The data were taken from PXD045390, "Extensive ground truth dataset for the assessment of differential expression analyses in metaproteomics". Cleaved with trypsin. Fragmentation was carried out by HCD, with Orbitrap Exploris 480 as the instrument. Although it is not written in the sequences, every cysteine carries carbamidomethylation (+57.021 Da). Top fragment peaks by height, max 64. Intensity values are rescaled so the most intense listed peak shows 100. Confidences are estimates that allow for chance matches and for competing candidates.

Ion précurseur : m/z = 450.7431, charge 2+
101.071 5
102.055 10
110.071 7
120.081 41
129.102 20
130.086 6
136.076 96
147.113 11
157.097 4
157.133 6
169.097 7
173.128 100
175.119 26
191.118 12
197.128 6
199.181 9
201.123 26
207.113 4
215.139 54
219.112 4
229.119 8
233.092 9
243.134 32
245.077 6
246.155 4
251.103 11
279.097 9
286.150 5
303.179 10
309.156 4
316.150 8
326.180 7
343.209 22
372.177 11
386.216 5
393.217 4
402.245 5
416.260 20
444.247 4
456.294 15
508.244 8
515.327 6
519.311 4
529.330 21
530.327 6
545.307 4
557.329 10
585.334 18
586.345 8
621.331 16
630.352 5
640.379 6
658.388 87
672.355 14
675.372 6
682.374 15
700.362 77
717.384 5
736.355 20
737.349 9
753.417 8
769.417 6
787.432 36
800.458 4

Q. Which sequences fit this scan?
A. SLDELPAR 99%

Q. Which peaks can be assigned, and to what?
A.
175.12 → y1
246.16 → y2
343.21 → y3
456.29 → y4
585.33 → y5
700.36 → y6
201.12 → b2
316.15 → b3
326.18 → y3-NH3
173.13 → a2
102.06 → immonium E
Likely interfering peptide: YDIDM[Oxidation]VK [z=2] - y1 147.11, b2 279.10, y3 393.22, y4 508.24, y5 621.33, y6 736.36